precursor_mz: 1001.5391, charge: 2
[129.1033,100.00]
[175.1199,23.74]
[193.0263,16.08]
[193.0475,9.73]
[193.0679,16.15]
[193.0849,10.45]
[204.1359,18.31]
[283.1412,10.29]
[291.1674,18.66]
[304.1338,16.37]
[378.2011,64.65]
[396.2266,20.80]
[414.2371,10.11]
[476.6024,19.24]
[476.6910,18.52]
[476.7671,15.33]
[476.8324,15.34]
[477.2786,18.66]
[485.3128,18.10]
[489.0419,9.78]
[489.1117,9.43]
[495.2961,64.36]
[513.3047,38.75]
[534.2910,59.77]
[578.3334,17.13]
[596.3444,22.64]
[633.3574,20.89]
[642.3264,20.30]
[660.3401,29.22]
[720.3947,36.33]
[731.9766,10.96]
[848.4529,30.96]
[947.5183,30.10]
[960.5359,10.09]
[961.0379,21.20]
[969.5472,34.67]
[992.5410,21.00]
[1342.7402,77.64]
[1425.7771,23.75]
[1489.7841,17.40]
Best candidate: EGVKVM(+15.99)PNAIVQSVGVSSGK
Estimated confidence: 99%
Modifications: oxidation on M6
Molecular formula: C85H148N24O29S
Mass error: +3.6 ppm
Bonds covered: 11 of 19
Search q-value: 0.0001
Protein's organism: Homo sapiens
Neutral mass: 2001.064 Da
Order taken from the database: E1-K4, P7-I10, G15-V16, G19-K20
Assigned peaks:
- 129.1033: y1-H2O
- 204.1359: y2
- 283.1412: internal-PNA
- 291.1674: y3
- 378.2011: y4
- 396.2266: b4-H2O
- 414.2371: b4
- 485.3128: a5
- 495.2961: b5-H2O
- 513.3047: b5
- 534.2910: y6
- 596.3444: b6-CH4SO
- 633.3574: y7
- 642.3264: b6-H2O
- 660.3401: b6
- 720.3947: y8
- 848.4529: y9
- 947.5183: y10
- 969.5472: parent-CH4SO++
- 992.5410: parent-H2O++
- 1342.7402: y14
- 1425.7771: y15-CH4SO
- 1489.7841: y15

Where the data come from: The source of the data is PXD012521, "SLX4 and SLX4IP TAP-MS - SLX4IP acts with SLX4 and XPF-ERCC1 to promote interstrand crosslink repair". The sample was taken from Homo sapiens. Experimental condition: strain: HEK293T; material: cells; genotype: stable expression of C-terminal SFB-tagged SLX4IP; treatment: untreated; extract: tandem affinity purification (streptavidin and S-protein beads). The digestion used trypsin. Recorded with HCD fragmentation (instrument: Q Exactive).